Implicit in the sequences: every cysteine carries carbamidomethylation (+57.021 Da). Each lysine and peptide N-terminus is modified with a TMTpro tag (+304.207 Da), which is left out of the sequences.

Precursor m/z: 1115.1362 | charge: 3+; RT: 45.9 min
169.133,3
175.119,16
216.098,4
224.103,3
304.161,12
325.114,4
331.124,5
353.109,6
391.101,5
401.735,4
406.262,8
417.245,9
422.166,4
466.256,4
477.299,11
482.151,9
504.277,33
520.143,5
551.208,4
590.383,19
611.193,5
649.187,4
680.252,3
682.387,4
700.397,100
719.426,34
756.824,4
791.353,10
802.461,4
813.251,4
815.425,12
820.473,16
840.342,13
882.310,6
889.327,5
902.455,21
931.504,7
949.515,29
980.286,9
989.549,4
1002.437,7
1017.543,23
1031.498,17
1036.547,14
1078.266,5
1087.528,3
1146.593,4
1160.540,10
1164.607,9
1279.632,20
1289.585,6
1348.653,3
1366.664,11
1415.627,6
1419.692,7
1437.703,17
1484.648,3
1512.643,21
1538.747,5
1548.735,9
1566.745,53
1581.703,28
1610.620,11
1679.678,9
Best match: TALETESQDSAEPS[+79.9663]GS[+79.9663]EEESDPVSLER (prob. 99%)
Formula: C123[13C]7H210N32[15N]2O64P2
Calculated monoisotopic mass: 3342.3874 Da
Precursor mass error: -0.2 ppm
From protein: Nestin (NES, P48681)
Location: 1483-1509
Species: Homo sapiens
Peak annotations: 175.119 = y1, 216.098 = internal-SQ, 304.161 = y2, 331.124 = internal-SQD, 406.262 = b1, 417.245 = y3, 477.299 = b2, 504.277 = y4, 590.383 = b3, 682.387 = y6-18, 700.397 = y6, 719.426 = b4, 802.461 = b5-18, 815.425 = y7, 820.473 = b5, 840.342 = y15-98^2+, 889.327 = y15^2+, 902.455 = y8, 931.504 = b6-18, 949.515 = b6, 1031.498 = y9, 1036.547 = b7, 1146.593 = b8-18, 1160.540 = y10, 1164.607 = b8, 1279.632 = b9, 1289.585 = y11, 1348.653 = b10-18, 1366.664 = b10, 1415.627 = y13-98, 1419.692 = b11-18, 1437.703 = b11, 1538.747 = a12, 1548.735 = b12-18, 1566.745 = b12, 1679.678 = y15-98

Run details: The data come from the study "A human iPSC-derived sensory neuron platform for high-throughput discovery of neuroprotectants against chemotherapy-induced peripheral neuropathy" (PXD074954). Source species: Homo sapiens. Sample details: run type: fraction series; extract: Fe-NTA phosphopeptide enrichment; fraction: 17. Peptides were generated by digestion with trypsin. Instrument used: Orbitrap Ascend. Fragmentation used: HCD.